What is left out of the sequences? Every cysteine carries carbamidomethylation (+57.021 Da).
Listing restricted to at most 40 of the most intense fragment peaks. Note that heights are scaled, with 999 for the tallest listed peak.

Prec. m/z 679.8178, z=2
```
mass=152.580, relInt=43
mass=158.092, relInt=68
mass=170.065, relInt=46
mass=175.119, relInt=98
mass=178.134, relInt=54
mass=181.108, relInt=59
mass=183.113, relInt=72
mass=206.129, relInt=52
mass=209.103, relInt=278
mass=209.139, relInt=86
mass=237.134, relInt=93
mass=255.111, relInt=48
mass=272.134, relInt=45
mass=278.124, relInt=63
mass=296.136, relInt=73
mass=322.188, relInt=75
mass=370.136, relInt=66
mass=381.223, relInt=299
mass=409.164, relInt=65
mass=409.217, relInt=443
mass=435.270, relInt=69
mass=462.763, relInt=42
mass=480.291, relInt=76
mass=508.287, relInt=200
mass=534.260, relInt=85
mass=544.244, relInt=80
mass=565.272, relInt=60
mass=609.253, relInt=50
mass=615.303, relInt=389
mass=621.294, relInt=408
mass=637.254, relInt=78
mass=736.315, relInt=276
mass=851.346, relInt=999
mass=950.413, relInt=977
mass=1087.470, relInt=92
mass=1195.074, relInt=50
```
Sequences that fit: {"LSAHVDDSGSQSR": "99%"}
Intensity explained: 80%
Backbone bonds with an ion: 7 of 12
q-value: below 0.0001
Protein match: Focadhesin (FOCAD, Q5VW36)
Taxon: Homo sapiens
Residues whose order the peaks leave open: L1-A3, G9-S12
Fragment ions: 851.346 is y8, 950.413 is y9, 409.217 is b4, 621.294 is y6, 381.223 is a4, 209.103 is internal AH, 736.315 is y7, 508.287 is b5, 175.119 is y1, 237.134 is internal HV, 1087.470 is y10, 209.139 is internal HV-CO, 534.260 is y5, 544.244 is y10++, 480.291 is a5, 296.136 is internal SAH, 183.113 is b2-H2O, 158.092 is y1-NH3, 278.124 is internal SAH-H2O, 181.108 is internal AH-CO

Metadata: The sample was prepared from Homo sapiens. Sample conditions: material: primary meningeal cells; extract: tryptic digest, total proteome. The protease here was trypsin. Spectra from Q Exactive HF.